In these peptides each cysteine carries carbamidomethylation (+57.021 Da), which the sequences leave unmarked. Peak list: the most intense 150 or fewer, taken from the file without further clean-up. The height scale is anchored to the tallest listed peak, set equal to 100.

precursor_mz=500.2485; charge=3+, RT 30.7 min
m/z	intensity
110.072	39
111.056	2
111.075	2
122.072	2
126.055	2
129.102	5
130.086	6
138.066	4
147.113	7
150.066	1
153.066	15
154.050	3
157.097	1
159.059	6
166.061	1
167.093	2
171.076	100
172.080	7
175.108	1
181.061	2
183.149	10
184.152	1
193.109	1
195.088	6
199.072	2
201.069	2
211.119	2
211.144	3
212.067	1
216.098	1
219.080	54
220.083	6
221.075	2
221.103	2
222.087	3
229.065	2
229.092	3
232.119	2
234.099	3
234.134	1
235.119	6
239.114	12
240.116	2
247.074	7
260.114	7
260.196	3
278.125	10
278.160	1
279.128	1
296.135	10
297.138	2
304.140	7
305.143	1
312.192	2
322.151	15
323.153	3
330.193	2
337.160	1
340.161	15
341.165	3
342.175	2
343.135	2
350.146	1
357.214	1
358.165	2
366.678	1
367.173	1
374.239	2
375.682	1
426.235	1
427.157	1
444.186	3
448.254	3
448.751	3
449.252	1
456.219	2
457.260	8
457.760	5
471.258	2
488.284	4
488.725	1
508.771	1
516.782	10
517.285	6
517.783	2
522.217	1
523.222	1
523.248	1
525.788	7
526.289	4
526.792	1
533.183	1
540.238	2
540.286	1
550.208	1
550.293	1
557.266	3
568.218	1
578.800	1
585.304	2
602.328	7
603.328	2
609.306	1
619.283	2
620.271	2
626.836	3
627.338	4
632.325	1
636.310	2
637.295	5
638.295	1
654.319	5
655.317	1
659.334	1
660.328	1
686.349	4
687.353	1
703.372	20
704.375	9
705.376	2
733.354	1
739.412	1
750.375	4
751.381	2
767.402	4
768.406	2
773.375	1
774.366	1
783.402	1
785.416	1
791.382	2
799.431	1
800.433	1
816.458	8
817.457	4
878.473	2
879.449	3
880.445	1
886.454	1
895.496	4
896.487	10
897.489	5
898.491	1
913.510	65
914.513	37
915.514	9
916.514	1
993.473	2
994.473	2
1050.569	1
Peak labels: 110.072 -> immonium H, 111.075 -> immonium H isotope, 129.102 -> y1-H2O, 130.086 -> y1-NH3, 147.113 -> y1, 183.149 -> internal PL-CO, 184.152 -> internal PL-CO isotope, 211.119 -> internal TH-CO, 211.144 -> internal PL, 216.098 -> internal TN, 219.080 -> a2, 220.083 -> a2 isotope, 221.103 -> internal TH-H2O, 229.065 -> b2-H2O, 229.092 -> internal NN, 235.119 -> internal HP, 239.114 -> internal TH, 240.116 -> internal TH isotope, 247.074 -> b2, 260.196 -> y2, 312.192 -> internal PLT, 322.151 -> internal TTH-H2O, 323.153 -> internal TTH-H2O isotope, 340.161 -> internal TTH, 341.165 -> internal TTH isotope, 342.175 -> internal NNI, 343.135 -> internal NNN, 357.214 -> y3-NH3, 374.239 -> y3, 426.235 -> internal PLTN, 444.186 -> internal TNNN, 448.254 -> y8-H2O++, 448.751 -> y8-H2O++ isotope, 449.252 -> internal THPL, 456.219 -> internal NNNI, 457.260 -> y8++, 457.760 -> y8++ isotope, 471.258 -> y4-NH3, 488.284 -> y4, 516.782 -> y9-H2O++, 517.285 -> y9-H2O++ isotope, 517.783 -> y9-H2O++ 2nd isotope, 525.788 -> y9++, 526.289 -> y9++ isotope, 526.792 -> y9++ 2nd isotope, 568.218 -> b5-H2O, 585.304 -> y5-NH3, 602.328 -> y5, 603.328 -> y5 isotope, 620.271 -> b11++, 626.836 -> y11++, 627.338 -> y11++ isotope, 654.319 -> internal PLTNNN, 655.317 -> internal PLTNNN isotope, 686.349 -> y6-NH3, 687.353 -> y6-NH3 isotope, 703.372 -> y6, 704.375 -> y6 isotope, 705.376 -> y6 2nd isotope, 799.431 -> y7-NH3, 800.433 -> y7-NH3 isotope, 816.458 -> y7, 817.457 -> y7 isotope, 895.496 -> y8-H2O, 896.487 -> y8-NH3, 897.489 -> y8-NH3 isotope, 898.491 -> y8-NH3 2nd isotope, 913.510 -> y8, 914.513 -> y8 isotope, 915.514 -> y8 2nd isotope, 916.514 -> y8 3rd isotope, 1050.569 -> y9
Proposed peptide: DMTTHPLTNNNIK
Assignment confidence: confident
Modifications: none; Formula: C62H103N19O22S; Theoretical neutral mass: 1497.7246 Da; Share of listed intensity explained: 63%; Bonds covered: 10 of 12; From protein: Golgi phosphoprotein 3 (GOLPH3, Q9H4A6); Species: Homo sapiens; Neutral mass: 1497.724 Da; Order taken from the database: D1-M2

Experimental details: The sample is from Homo sapiens. The data were collected using HCD fragmentation.